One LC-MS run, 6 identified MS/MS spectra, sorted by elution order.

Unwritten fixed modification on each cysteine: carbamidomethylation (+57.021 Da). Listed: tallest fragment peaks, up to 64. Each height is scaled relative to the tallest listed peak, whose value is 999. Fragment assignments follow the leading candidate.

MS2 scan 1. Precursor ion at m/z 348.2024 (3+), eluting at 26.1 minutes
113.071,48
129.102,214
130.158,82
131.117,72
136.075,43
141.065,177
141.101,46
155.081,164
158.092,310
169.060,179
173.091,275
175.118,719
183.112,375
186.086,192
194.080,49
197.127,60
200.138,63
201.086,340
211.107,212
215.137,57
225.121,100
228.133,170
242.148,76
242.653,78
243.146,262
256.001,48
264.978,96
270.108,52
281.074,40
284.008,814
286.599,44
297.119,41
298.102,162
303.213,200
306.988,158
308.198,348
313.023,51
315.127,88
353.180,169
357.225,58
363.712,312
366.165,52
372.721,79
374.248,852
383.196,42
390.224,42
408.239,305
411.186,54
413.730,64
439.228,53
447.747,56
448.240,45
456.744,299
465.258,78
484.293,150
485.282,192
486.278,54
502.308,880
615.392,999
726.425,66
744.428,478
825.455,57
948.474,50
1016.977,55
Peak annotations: y_1-NH3 158.092, int(AE-CO) 173.091, y_1 175.118, int(NA) 186.086, a_2 200.138, int(AE) 201.086, b_2-NH3 211.107, b_2 228.133, int(IQ) 242.148, y_4-NH3++ 243.146, int(NAE-H2O) 297.119, y_2 303.213, y_5++ 308.198, int(NAE) 315.127, y_3-NH3 357.225, y_6-H2O++ 363.712, y_6++ 372.721, y_3 374.248, y_7++ 408.239, b_4-NH3 411.186, y_8-NH3++ 456.744, y_8++ 465.258, y_4-H2O 484.293, y_4-NH3 485.282, y_4 502.308, y_5 615.392, y_6-H2O 726.425, y_6 744.428
Best hit: INAEIQAKR
Match probability: 99%
Also possible: none found
PTMs: none
Matched intensity: 67%
Backbone bonds with an ion: 8 of 8

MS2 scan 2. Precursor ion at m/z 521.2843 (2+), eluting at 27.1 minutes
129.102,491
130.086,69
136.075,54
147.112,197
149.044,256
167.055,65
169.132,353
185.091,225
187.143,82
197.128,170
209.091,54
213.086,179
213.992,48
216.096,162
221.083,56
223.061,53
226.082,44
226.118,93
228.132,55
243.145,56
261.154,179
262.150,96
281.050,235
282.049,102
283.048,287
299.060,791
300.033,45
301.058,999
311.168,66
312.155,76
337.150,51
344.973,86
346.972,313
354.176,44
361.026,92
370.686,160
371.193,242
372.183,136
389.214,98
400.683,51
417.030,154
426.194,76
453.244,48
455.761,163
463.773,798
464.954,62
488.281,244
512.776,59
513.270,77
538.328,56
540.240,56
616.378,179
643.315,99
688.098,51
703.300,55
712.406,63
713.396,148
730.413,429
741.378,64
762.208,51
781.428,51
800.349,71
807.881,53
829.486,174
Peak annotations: y_1-H2O 129.102, y_1-NH3 130.086, y_1 147.112, a_2 185.091, b_2 213.086, y_2-H2O 243.145, y_2 261.154, int(PVN) 311.168, b_3 312.155, y_3-NH3 372.183, y_3 389.214, b_4 426.194, y_8++ 463.773, y_4 488.281, parent-NH3++ 512.776, y_5 616.378, y_6-NH3 713.396, y_6 730.413, b_7 781.428, y_7 829.486
Best hit: DPVNKVQNK
Match probability: 99%
Also possible: none found
PTMs: none
Matched intensity: 39%
Backbone bonds with an ion: 8 of 8
Protein match: Testis-expressed protein 9 (TEX9, Q8N6V9)

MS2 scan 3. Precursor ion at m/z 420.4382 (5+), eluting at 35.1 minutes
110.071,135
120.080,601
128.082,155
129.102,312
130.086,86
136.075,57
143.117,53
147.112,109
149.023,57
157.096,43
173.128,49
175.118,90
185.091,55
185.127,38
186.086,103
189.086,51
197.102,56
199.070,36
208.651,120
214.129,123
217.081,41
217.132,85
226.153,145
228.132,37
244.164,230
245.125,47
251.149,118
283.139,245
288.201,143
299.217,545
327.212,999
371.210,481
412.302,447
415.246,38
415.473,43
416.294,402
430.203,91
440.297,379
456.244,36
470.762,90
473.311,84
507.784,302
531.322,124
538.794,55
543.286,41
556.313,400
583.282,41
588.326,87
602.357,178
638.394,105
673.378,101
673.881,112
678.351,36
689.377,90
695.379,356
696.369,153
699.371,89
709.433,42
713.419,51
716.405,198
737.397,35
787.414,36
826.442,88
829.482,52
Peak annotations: imm. H 110.071, y_1-H2O 129.102, y_1-NH3 130.086, y_1 147.112, b_2-NH3 197.102, b_2 214.129, y_2-H2O 226.153, y_2 244.164, a_3 299.217, b_3 327.212, a_4 412.302, b_4 440.297, int(ETKP) 456.244, y_4 473.311, y_9++ 538.794, y_10++ 588.326, y_12++ 673.378, y_12++ isotope 673.881, y_6 689.377, y_7 826.442
Best hit: RGLLPSEGIVHLHSETKPK
Match probability: 99%
Also possible: none found
PTMs: none
Matched intensity: 43%
Backbone bonds with an ion: 11 of 18
Protein match: Testis-expressed protein 9 (TEX9, Q8N6V9)

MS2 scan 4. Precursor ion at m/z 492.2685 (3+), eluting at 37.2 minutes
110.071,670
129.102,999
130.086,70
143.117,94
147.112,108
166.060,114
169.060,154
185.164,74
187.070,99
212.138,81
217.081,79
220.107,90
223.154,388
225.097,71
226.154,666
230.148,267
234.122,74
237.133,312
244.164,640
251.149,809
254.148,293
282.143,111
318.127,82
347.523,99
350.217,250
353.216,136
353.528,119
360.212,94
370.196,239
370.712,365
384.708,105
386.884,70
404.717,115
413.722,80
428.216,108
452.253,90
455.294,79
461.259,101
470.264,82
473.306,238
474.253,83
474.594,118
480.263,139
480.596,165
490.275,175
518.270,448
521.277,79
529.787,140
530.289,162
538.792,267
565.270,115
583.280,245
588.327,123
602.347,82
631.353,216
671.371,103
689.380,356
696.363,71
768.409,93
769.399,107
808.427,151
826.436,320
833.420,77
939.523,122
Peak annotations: imm. H 110.071, y_1-H2O 129.102, y_1-NH3 130.086, y_1 147.112, b_2-H2O 169.060, b_2 187.070, int(TK-H2O) 212.138, int(SE) 217.081, int(HL-CO) 223.154, int(HS) 225.097, y_2-H2O 226.154, int(TK) 230.148, int(VH) 237.133, y_2 244.164, int(HL) 251.149, b_3-H2O 282.143, int(SET) 318.127, int(IVH) 350.217, b_7-H2O++ 384.708, y_7-H2O++ 404.717, y_7++ 413.722, y_4-H2O 455.294, y_8-H2O++ 461.259, y_8++ 470.264, y_4 473.306, b_5-H2O 518.270, y_9-H2O++ 529.787, y_9-H2O++ isotope 530.289, y_9++ 538.792, y_10++ 588.327, y_5 602.347, b_6-H2O 631.353, y_6-H2O 671.371, y_6 689.380, b_7-H2O 768.409, y_7-H2O 808.427, y_7 826.436, y_8 939.523
Best hit: EGIVHLHSETKPK
Match probability: 99%
Also possible: none found
PTMs: none
Matched intensity: 73%
Backbone bonds with an ion: 10 of 12
Protein match: Testis-expressed protein 9 (TEX9, Q8N6V9)

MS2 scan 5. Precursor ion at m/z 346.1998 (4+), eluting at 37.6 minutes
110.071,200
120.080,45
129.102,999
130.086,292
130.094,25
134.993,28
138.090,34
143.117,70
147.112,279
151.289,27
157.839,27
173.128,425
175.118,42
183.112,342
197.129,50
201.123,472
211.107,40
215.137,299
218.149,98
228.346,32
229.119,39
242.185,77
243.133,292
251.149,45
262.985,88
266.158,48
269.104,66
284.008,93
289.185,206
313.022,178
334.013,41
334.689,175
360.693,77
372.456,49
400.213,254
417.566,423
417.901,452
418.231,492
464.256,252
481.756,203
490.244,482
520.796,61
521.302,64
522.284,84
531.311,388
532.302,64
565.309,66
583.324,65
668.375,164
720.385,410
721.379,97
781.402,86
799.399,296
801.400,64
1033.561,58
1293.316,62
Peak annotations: imm. H 110.071, y_1-H2O 129.102, y_1-NH3 130.086, a_1 143.117, y_1 147.112, y_2-NH3 201.123, y_2 218.149, y_5++ 266.158, y_3 289.185, y_6++ 334.689, y_7++ 400.213, y_4 418.231, y_8++ 464.256, y_5 531.311, y_6 668.375, y_7-H2O 781.402, y_7 799.399
Best hit: (+42.01)-KRQKMHIEAAK
Match probability: 85%
Also possible: none found
PTMs: acetylation on the N-terminus
Matched intensity: 48%
Backbone bonds with an ion: 8 of 10
Protein match: Testis-expressed protein 9 (TEX9, Q8N6V9)

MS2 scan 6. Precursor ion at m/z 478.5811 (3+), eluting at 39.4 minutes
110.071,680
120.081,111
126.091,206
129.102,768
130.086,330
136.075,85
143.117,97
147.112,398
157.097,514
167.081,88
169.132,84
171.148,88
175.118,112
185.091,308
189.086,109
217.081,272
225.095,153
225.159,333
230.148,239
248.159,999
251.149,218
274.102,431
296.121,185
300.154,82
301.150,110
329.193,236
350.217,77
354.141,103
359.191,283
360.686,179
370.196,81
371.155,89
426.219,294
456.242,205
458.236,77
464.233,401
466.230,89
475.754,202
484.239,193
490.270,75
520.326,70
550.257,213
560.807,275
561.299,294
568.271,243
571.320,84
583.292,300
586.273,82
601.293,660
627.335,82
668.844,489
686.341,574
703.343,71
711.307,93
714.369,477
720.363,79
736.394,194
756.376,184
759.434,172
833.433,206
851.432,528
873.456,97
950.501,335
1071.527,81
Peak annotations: imm. H 110.071, y_1-H2O 129.102, y_1-NH3 130.086, y_1 147.112, a_2 157.097, b_2-H2O 167.081, b_2 185.091, int(SE-CO) 189.086, int(SE) 217.081, int(HS) 225.095, y_2-H2O 230.148, y_2 248.159, int(HL) 251.149, int(SEG) 274.102, b_3-H2O 296.121, int(EGI) 300.154, y_5++ 301.150, int(IVH) 350.217, int(HSE) 354.141, y_3-H2O 359.191, b_7++ 360.686, b_4 371.155, y_7++ 426.219, a_5 456.242, y_4 464.233, b_5-H2O 466.230, y_8++ 475.754, b_5 484.239, y_10++ 560.807, y_5 601.293, y_12++ 668.844, y_6 714.369, b_7 720.363, y_7 851.432, y_8 950.501
Best hit: PSEGIVHLHSETK
Match probability: 99%
Also possible: none found
PTMs: none
Matched intensity: 70%
Backbone bonds with an ion: 11 of 12
Protein match: Testis-expressed protein 9 (TEX9, Q8N6V9)

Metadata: Origin (species): Homo sapiens. The experiment used HCD for fragmentation.